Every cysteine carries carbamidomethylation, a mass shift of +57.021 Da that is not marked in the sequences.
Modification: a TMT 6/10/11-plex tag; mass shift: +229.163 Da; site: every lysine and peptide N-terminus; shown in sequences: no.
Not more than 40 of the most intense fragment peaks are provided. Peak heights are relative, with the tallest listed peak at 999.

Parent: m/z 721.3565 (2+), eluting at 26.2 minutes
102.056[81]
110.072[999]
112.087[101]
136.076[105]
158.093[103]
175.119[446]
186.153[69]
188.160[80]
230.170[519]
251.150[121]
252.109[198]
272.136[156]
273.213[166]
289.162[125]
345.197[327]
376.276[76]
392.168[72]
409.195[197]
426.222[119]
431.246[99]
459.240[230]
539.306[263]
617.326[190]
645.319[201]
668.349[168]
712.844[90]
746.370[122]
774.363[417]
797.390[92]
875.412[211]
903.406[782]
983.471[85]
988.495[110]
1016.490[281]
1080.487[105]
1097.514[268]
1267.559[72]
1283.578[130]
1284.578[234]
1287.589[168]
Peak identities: 175.119: y1 | 289.162: y2 | 426.222: y3 | 539.306: y4 | 668.349: y5 | 797.390: y6 | 983.471: y7 | 1097.514: y8 | 345.197: b1 | 459.240: b2 | 645.319: b3 | 774.363: b4 | 903.406: b5 | 1016.490: b6 | 158.093: y1-NH3 | 272.136: y2-NH3 | 409.195: y3-NH3 | 1080.487: y8-NH3 | 431.246: a2 | 617.326: a3 | 746.370: a4 | 875.412: a5 | 988.495: a6 | 712.844: precursor-NH3++ | 251.150: internal LH | 252.109: internal HN | 102.056: immonium E | 110.072: immonium H | 112.087: immonium R-NH3 | 230.170: intact tag
ID: DNWEELHNR (0.99)
Calculated monoisotopic mass: 1440.6949 Da
Error: +2.5 ppm
Backbone bonds with an ion: 8 of 8
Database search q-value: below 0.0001
From protein: Puromycin-sensitive aminopeptidase (Npepps, Q11011)
Location: 834-842
Taxon: Mus musculus
Precursor neutral mass: 1440.698 Da
Order not shown by the fragments: none

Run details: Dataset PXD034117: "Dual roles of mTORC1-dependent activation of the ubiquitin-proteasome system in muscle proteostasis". Sample from Mus musculus. Experimental condition: material: skeletal muscle. Digestion was done with trypsin. The instrument was Q Exactive HF.